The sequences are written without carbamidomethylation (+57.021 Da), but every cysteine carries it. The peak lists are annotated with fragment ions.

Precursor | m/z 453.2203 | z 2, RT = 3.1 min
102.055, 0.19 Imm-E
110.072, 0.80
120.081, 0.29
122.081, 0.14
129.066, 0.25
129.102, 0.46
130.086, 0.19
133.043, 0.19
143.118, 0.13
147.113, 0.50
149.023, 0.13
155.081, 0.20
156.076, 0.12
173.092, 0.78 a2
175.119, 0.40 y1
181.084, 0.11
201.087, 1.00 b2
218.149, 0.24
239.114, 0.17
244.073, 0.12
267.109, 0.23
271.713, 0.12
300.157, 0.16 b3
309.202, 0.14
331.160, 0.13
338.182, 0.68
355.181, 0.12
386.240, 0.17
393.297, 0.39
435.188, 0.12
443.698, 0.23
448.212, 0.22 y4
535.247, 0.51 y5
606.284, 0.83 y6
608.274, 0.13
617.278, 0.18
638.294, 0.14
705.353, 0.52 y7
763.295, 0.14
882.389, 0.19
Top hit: AEVASGSER (99%)
Modifications: none; Molecular formula: C35H60N12O16; Theoretical neutral mass: 904.4250 Da; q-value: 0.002

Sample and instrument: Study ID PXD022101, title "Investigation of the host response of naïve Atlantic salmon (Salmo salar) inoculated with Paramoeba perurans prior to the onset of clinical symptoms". Taxon: Salmo salar. Naive Atlantic salmon were challenged with the amoeba Paramoeba perurans, the cause of amoebic gill disease, and gill and serum were sampled from unchallenged controls and at 2, 3, 4, 7, 9, 11 and 14 days post-inoculation (four fish per timepoint). Label-free proteomics compared each timepoint with naive controls to characterise the early host immune response. This deposit holds serum runs only. Recorded for this sample: material: blood serum. Protease used: trypsin. Recorded with HCD fragmentation (instrument: Q Exactive).